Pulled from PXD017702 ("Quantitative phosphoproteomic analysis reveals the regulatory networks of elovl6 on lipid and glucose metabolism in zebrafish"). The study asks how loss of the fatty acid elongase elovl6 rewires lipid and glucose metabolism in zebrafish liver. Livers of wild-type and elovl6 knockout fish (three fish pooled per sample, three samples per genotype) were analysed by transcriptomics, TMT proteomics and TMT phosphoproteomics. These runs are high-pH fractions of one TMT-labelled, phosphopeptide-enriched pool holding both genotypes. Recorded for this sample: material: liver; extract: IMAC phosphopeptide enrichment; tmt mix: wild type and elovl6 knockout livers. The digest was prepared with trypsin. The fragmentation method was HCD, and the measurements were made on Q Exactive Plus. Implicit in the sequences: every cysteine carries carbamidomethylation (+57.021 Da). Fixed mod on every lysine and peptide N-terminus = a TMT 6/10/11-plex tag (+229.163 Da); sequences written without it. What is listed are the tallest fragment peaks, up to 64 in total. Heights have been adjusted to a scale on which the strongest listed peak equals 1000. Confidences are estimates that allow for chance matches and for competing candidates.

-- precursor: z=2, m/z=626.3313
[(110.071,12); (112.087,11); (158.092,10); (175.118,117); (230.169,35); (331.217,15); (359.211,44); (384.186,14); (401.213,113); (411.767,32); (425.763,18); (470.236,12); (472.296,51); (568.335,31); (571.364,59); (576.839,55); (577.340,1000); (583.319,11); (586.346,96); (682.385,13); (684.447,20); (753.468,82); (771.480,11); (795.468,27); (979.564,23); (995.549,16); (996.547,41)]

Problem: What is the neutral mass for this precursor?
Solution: Mass (neutral) 1250.648 Da, computed as (m/z − 1.00728) × 2.

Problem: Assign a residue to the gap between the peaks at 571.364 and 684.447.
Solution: With a residue mass of 113.084, leucine or isoleucine (L/I) matches the gap of 113.083.

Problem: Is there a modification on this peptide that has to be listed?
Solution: Yes, phosphorylation on S5.

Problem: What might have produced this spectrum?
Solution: ELVLS[Phospho]PER, probability 99%

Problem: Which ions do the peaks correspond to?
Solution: 577.340 is parent-H3PO4++ | 175.118 is y1 | 401.213 is y3 | 753.468 is b5-H3PO4 | 571.364 is b3 | 472.296 is b2 | 359.211 is b1 | 230.169 is tag ion | 795.468 is y7-H3PO4 | 979.564 is b7-H3PO4 | 684.447 is b4 | 331.217 is a1 | 384.186 is y3-NH3 | 682.385 is y6-H3PO4 | 470.236 is y4-H3PO4 | 112.087 is imm. R-NH3 | 583.319 is y5-H3PO4 | 158.092 is y1-NH3

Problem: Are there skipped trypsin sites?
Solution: No missed cleavages.